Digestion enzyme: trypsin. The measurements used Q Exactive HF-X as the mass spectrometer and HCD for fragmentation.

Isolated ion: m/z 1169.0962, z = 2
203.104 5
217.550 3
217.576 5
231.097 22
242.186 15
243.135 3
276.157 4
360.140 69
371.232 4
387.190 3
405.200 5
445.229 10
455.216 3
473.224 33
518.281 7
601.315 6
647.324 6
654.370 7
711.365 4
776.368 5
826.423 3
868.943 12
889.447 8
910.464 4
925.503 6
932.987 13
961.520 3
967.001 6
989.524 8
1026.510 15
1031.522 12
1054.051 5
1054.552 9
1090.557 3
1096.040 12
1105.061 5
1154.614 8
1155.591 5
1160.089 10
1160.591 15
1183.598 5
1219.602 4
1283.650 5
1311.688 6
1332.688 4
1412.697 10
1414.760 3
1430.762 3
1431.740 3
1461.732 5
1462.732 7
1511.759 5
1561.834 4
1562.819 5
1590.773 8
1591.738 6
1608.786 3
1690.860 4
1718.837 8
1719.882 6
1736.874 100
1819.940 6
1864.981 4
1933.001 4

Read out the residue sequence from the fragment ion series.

The precursor, m/z 1169.0962 with charge state 2+, has neutral mass 2336.178 Da.

The y series is read from the C-terminus and starts from water plus a proton (19.018):
y2 276.157: +257.139 = perhaps E + K, or R + T (order unknown)
y3 405.200: +129.043 = E
y4 518.281: +113.081 = L/I
y5 647.324: +129.043 = E
y6 776.368: +129.044 = E
y7 889.447: +113.079 = L/I
y8 1026.510: +137.063 = H
y9 1154.614: +128.104 = K
y10 1283.650: +129.036 = E
y11 1412.697: +129.047 = E
y12 1511.759: +99.062 = V
y14 1736.874: +225.115 = perhaps P + Q (order unknown)
y15 1864.981: +128.107 = K
Taking the last y ion from MH+ leaves 472.20 = a stretch that the mass alone does not identify

The b-ion series, read from the N-terminus, with a start of 1.007 (one proton):
b2 231.097: +230.090 = perhaps E + T, or M + V (order unknown)
b3 360.140: +129.043 = E
b4 473.224: +113.084 = L/I
b5 601.315: +128.091 = K
b7 826.423: +225.108 = perhaps P + Q (order unknown)
b8 925.503: +99.080 = V
b9 1054.552: +129.049 = E
b10 1183.598: +129.046 = E
b11 1311.688: +128.090 = K
b13 1561.834: +250.146 = perhaps H + L/I (order unknown)
b14 1690.860: +129.026 = E
b16 1933.001: +242.141 = perhaps E + L/I, or K + N (order unknown)
What is left from the last b ion to MH+ less water: 386.17 = a stretch that the mass alone does not identify

What the steps support is [230.090]ELK[225.108]VEEKHLEELE[257.139]; they leave the rest open. Read L as L or I.

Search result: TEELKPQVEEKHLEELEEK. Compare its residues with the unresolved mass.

230.090: TE, 230.090 by calculation
225.108: PQ, 225.111 by calculation
257.139: EK, 257.138 by calculation
Whole peptide: calculated 2336.175 Da, measured 2336.178.

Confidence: 0.99
Peak labels: 203.104: a2; 231.097: b2; 242.186: internal LK; 243.135: internal EL; 276.157: y2; 360.140: b3; 371.232: internal ELK; 387.190: y3-H2O; 405.200: y3; 445.229: a4; 455.216: b4-H2O; 473.224: b4; 518.281: y4; 601.315: b5; 647.324: y5; 711.365: internal PQVEEK; 776.368: y6; 826.423: b7; 868.943: y14^2+; 889.447: y7; 910.464: b15^2+; 925.503: b8; 932.987: y15^2+; 967.001: b16^2+; 989.524: y16^2+; 1026.510: y8; 1031.522: b17^2+; 1054.051: y17^2+; 1054.552: b9; 1096.040: b18^2+; 1154.614: y9; 1155.591: a10; 1160.089: prec-H2O^2+; 1160.591: prec-NH3^2+; 1183.598: b10; 1283.650: y10; 1311.688: b11; 1412.697: y11; 1511.759: y12; 1561.834: b13; 1690.860: b14; 1718.837: y14-H2O; 1736.874: y14; 1819.940: b15; 1864.981: y15; 1933.001: b16